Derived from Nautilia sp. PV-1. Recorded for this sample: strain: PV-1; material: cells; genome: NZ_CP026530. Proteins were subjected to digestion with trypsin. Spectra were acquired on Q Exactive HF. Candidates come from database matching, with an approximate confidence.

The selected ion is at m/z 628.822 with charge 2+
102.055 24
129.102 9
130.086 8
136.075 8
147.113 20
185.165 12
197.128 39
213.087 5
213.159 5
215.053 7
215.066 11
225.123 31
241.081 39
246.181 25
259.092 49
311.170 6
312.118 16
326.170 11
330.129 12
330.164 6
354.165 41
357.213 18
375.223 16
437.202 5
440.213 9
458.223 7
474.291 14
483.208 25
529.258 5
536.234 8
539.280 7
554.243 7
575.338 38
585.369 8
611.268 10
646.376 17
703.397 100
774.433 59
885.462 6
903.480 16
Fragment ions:
147.113 → y1 +K
246.181 → y2 +V
375.223 → y3 +E
474.291 → y4 +V
575.338 → y5 +T
646.376 → y6 +A
703.397 → y7 +G
774.433 → y8 +A
903.480 → y9 +E
225.123 → b2 +[Gln->pyro-Glu]-QL
354.165 → b3 +E
483.208 → b4 +E
554.243 → b5 +A
611.268 → b6 +G
129.102 → y1-H2O
130.086 → y1-NH3
357.213 → y3-H2O
885.462 → y9-H2O
536.234 → b5-H2O
197.128 → a2
326.170 → a3
241.081 → internal EE-H2O
259.092 → internal EE
312.118 → internal EEA-H2O
330.129 → internal EEA
330.164 → internal TVE
102.055 → imm. E
Sequences that fit: {"[Gln->pyro-Glu]-QLEEAGATVEVK": "confident"}
Mods: cyclisation to pyroglutamate on the N-terminus; Elemental formula: C54H89N13O21; Theoretical neutral mass: 1255.6296 Da; Backbone bonds with an ion: 10 of 11; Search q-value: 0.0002; From protein: Large ribosomal subunit protein bL12 (rplL, B9L7J5); Measured neutral mass: 1255.629 Da; Order not fixed by the main ion series: Q1-L2